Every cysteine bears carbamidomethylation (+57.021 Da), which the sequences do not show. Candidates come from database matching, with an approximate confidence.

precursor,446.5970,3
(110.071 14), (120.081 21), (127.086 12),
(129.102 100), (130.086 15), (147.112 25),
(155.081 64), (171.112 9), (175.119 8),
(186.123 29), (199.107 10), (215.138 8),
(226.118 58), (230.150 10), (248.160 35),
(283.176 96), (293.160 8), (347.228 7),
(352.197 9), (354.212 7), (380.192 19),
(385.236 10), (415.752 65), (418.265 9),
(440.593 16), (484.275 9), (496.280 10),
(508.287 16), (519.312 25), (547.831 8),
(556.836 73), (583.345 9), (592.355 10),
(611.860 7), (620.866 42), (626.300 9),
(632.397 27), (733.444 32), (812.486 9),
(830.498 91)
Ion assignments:
| m/z | ion |
|---|---|
| 147.112 | y1 +K |
| 248.160 | y2 +T |
| 347.228 | y3 +V |
| 418.265 | y4 +A |
| 519.312 | y5 +T |
| 632.397 | y6 +I |
| 733.444 | y7 +T |
| 830.498 | y8 +P |
| 415.752 | y8++ |
| 556.836 | y11++ +PGK |
| 592.355 | y12++ +A |
| 620.866 | y13++ +G |
| 155.081 | b2 +PG |
| 226.118 | b3 +A |
| 380.192 | b5 +PG |
| 508.287 | b6 +K |
| 496.280 | b11++ |
| 129.102 | y1-H2O |
| 130.086 | y1-NH3 |
| 230.150 | y2-H2O |
| 812.486 | y8-H2O |
| 547.831 | y11-H2O++ |
| 583.345 | y12-H2O++ |
| 611.860 | y13-H2O++ |
| 127.086 | a2 |
| 352.197 | a5 |
| 440.593 | precursor-H2O+++ |
| 171.112 | int(AV) |
| 186.123 | int(GK) |
| 199.107 | int(PT) |
| 215.138 | int(TI) |
| 283.176 | int(PGK) |
| 354.212 | int(APGK) |
| 484.275 | int(PTITA) |
Best match: PGAPGKPTITAVTK [0.99]
Modified residues: none; Elemental formula: C60H104N16O18; Precursor error: -1.7 ppm; Source protein: Titin (TTN, Q8WZ42); Residues: 31752-31765; Taxon: Homo sapiens; Observed mass: 1336.769 Da; Order not fixed by the main ion series: P4-G5

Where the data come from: Sample: Homo sapiens. Sample details: clinical group: histologically normal; time: fetal; material: heart; extract: SDS-PAGE gel protein fractionation; method: gel fractionation, LTQ Orbitrap Velos; fraction: 06. Digestion of the proteins employed trypsin. The experiment used HCD for fragmentation.